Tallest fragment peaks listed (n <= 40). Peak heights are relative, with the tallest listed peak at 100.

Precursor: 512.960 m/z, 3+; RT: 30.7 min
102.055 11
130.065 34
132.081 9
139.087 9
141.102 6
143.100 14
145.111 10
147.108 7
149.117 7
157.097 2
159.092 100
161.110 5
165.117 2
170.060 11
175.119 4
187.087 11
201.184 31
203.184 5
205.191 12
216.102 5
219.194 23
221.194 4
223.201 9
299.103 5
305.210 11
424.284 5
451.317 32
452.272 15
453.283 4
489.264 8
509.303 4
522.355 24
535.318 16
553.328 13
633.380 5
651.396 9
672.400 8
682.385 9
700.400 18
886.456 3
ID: [+304.2054]-FTFWEAK[+304.2054]
Confidence in the match: very strong, 99%
Modified residues: an iTRAQ 8-plex tag on the N-terminus and an iTRAQ 8-plex tag on K7; Chemical formula: C61[13C]14H109N15[15N]2O17; Theoretical neutral mass: 1535.8598 Da; Taxon: Acanthochromis polyacanthus; Measured neutral mass: 1535.858 Da
Ion assignments: 102.055 -> imm(E), 159.092 -> imm(W), 305.210 -> intact tag, 424.284 -> a1, 451.317 -> y1, 522.355 -> y2, 535.318 -> b2-H2O, 553.328 -> b2, 633.380 -> y3-H2O, 651.396 -> y3, 672.400 -> a3, 682.385 -> b3-H2O, 700.400 -> b3

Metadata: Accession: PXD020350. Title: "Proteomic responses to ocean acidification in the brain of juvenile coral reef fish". The sample derives from Acanthochromis polyacanthus. Digestion enzyme: trypsin. Note that the instrument was Q Exactive HF.